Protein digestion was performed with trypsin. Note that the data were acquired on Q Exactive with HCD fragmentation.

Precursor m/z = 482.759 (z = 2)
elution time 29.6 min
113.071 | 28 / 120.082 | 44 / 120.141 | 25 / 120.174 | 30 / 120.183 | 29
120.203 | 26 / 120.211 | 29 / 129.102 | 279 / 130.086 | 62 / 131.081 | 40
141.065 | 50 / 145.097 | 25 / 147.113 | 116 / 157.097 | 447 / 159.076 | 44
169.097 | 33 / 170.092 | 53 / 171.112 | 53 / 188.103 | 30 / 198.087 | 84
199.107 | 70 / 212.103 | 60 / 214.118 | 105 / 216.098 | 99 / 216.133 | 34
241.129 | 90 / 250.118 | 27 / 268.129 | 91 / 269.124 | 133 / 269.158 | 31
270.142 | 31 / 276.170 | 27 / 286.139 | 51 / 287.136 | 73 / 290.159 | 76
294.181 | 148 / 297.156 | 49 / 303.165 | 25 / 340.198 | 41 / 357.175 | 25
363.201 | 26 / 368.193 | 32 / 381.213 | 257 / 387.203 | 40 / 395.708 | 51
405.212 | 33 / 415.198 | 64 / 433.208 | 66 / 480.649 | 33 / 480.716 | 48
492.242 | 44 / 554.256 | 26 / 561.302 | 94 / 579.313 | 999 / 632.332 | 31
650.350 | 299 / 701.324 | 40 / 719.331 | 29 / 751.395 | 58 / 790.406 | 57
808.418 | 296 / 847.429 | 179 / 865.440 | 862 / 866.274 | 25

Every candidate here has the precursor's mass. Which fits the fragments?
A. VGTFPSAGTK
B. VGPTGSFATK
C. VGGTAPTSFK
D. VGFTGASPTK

Answer: C, VGGTAPTSFK.

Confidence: confident, 99%
Identified fragments: y1 (147.11) | y2 (294.18) | y3 (381.21) | y5 (579.31) | y5^2+ (290.16) | y6 (650.35) | y7 (751.40) | y8 (808.42) | y9 (865.44) | b2 (157.10) | b3 (214.12) | y1-NH3 (130.09) | y2-H2O (276.17) | y3-H2O (363.20) | y5-H2O (561.30) | y8-H2O (790.41) | y8-H2O^2+ (395.71) | y9-H2O (847.43) | b4-H2O (297.16) | b5-H2O (368.19) | a2 (129.10) | internal-GT-CO (131.08) | internal-GT-H2O (141.07) | internal-GT (159.08) | internal-AP (169.10) | internal-PT-CO (171.11) | internal-GGT-H2O (198.09) | internal-PT (199.11) | internal-GGT (216.10) | internal-PTS-H2O (268.13) | internal-TAP (270.14) | internal-PTS (286.14) | internal-GGTA (287.14) | internal-APTS (357.18) | internal-PTSF (433.21) | imm(F) (120.08)